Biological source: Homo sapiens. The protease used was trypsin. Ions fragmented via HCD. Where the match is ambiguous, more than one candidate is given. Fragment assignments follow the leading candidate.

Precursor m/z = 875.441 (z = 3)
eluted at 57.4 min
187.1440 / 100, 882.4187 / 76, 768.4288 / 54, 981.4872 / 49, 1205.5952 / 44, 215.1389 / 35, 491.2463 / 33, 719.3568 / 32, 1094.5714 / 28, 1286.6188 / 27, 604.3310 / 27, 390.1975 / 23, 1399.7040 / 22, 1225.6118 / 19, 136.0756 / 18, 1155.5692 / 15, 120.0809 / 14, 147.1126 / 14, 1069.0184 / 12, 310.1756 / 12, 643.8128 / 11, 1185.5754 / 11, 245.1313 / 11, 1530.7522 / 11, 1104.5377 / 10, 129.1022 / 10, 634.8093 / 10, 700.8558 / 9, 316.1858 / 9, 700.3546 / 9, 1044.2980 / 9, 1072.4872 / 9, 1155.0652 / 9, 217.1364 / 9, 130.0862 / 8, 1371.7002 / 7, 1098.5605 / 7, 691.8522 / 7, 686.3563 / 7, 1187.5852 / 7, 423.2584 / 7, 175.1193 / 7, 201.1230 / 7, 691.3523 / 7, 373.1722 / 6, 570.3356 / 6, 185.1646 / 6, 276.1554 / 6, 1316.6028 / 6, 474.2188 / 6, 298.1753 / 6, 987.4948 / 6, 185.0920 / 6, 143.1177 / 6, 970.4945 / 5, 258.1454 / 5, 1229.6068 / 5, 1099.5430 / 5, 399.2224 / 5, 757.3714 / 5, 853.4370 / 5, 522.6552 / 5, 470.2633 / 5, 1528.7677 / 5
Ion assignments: 147.11 is y1 | 276.16 is y2 | 390.20 is y3 | 491.25 is y4 | 604.33 is y5 | 719.36 is y6 | 882.42 is y7 | 981.49 is y8 | 1094.57 is y9 | 1225.61 is y10 | 987.49 is y17(2+) | 1069.02 is y18(2+) | 1104.54 is y19(2+) | 1155.07 is y20(2+) | 1205.60 is y21(2+) | 215.14 is b2 | 316.19 is b3 | 970.49 is b8 | 1098.56 is b10 | 1229.61 is b11 | 1286.62 is b12 | 643.81 is b12(2+) | 1399.70 is b13 | 700.35 is b13(2+) | 1530.75 is b14 | 129.10 is y1-H2O | 130.09 is y1-NH3 | 258.15 is y2-H2O | 373.17 is y3-NH3 | 474.22 is y4-NH3 | 298.18 is b3-H2O | 399.22 is b4-H2O | 470.26 is b5-H2O | 634.81 is b12-H2O(2+) | 691.35 is b13-H2O(2+) | 187.14 is a2 | 1371.70 is a13 | 217.14 is internal-IM-CO | 245.13 is internal-IM | 136.08 is Imm-Y | 691.85 is b13-H2O(2+) 13C | 700.86 is b13(2+) 13C | 1155.57 is y20(2+) 13C
Proposed sequence: TITTAYYRGAMGIMLVYDITNEK 99%
Mods: none | Theoretical neutral mass: 2623.3026 Da | Matched intensity: 80% | Bond coverage: 19 of 22